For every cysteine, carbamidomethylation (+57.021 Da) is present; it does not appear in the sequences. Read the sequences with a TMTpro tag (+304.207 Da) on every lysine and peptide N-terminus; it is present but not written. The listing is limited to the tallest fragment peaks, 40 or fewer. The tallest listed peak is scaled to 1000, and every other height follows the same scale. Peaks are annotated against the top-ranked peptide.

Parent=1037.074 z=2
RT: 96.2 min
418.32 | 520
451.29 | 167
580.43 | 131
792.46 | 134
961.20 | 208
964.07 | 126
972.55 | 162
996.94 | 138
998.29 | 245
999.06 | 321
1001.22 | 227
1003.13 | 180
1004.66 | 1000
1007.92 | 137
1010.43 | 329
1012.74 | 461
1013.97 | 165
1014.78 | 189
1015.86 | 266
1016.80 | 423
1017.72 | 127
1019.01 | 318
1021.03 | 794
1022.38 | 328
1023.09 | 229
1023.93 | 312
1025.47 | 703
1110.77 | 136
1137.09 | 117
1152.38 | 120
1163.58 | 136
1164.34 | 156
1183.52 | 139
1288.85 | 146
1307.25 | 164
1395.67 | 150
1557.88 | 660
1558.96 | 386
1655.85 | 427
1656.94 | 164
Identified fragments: 418.32 (b1+); 451.29 (y1+); 580.43 (y2+); 792.46 (y4+); 1152.38 (b7+); 1163.58 (y7+); 1183.52 (b8-H3PO4+); 1395.67 (b10-H3PO4+); 1557.88 (y11-H3PO4+); 1655.85 (y11+); 1656.94 (y11+ 13C)
Best candidate: IPS(ph)LDELEVIEK, secure
Formula: C78[13C]14H156N15[15N]4O31P; Intensity explained: 24%; Bond coverage: 6 of 11; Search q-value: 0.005; Protein match: Sodium-dependent neutral amino acid transporter B(0)AT1 (Slc6a19, Q9D687); Taxon: Mus musculus; Order not fixed by the main ion series: P2-D5, E6-L7, V9-I10

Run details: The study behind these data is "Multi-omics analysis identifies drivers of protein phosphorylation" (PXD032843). The specimen is from Mus musculus. The protease here was Lys-C. The method of fragmentation was CID. Fragment m/z values are accurate only to about 0.5.